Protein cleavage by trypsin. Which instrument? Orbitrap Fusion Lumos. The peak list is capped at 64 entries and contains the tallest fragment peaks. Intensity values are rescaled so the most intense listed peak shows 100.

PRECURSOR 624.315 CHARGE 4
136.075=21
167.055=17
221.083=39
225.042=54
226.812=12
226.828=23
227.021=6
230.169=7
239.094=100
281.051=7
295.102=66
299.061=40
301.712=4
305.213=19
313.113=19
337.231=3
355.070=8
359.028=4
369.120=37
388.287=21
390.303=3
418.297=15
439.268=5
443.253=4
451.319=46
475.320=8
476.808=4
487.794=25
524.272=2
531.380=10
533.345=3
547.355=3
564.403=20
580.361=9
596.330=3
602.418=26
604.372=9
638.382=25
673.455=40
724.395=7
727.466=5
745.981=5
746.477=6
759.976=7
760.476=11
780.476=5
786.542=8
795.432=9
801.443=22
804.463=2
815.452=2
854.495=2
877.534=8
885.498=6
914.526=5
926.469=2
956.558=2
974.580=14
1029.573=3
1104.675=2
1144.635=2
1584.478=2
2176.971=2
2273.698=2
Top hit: [TMTpro]-GSFAGAMGYGQFMPSSYK[TMTpro]
Assignment confidence: 90%
Modifications: a TMTpro tag on the N-terminus and a TMTpro tag on K18 | Matched intensity: 13% | Backbone bonds with an ion: 6 of 17 | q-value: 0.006
Assigned peaks:
136.075=21 imm Y
167.055=17 unknown
221.083=39 unknown
225.042=54 unknown
226.812=12 unknown
226.828=23 unknown
227.021=6 unknown
230.169=7 unknown
239.094=100 unknown
281.051=7 unknown
295.102=66 unknown
299.061=40 unknown
301.712=4 unknown
305.213=19 intact tag
313.113=19 unknown
337.231=3 unknown
355.070=8 unknown
359.028=4 unknown
369.120=37 unknown
388.287=21 unknown
390.303=3 unknown
418.297=15 unknown
439.268=5 unknown
443.253=4 y5^2+
451.319=46 y1
475.320=8 unknown
476.808=4 unknown
487.794=25 unknown
524.272=2 unknown
531.380=10 unknown
533.345=3 unknown
547.355=3 unknown
564.403=20 unknown
580.361=9 unknown
596.330=3 b3
602.418=26 unknown
604.372=9 unknown
638.382=25 unknown
673.455=40 unknown
724.395=7 b5
727.466=5 unknown
745.981=5 unknown
746.477=6 unknown
759.976=7 unknown
760.476=11 unknown
780.476=5 unknown
786.542=8 unknown
795.432=9 b6
801.443=22 unknown
804.463=2 unknown
815.452=2 unknown
854.495=2 unknown
877.534=8 unknown
885.498=6 y5
914.526=5 unknown
926.469=2 b7
956.558=2 unknown
974.580=14 unknown
1029.573=3 unknown
1104.675=2 unknown
1144.635=2 unknown
1584.478=2 unknown
2176.971=2 unknown
2273.698=2 unknown
Probably co-isolated: [TMTpro]-LIAALEGNK[TMTpro]PPSLEK[TMTpro] (4+, m/z 623.89): b2 = 531.380, y2 = 580.361, b3 = 602.418, b4 = 673.455, y4 = 780.476, b5 = 786.542, y5 = 877.534, y6 = 974.580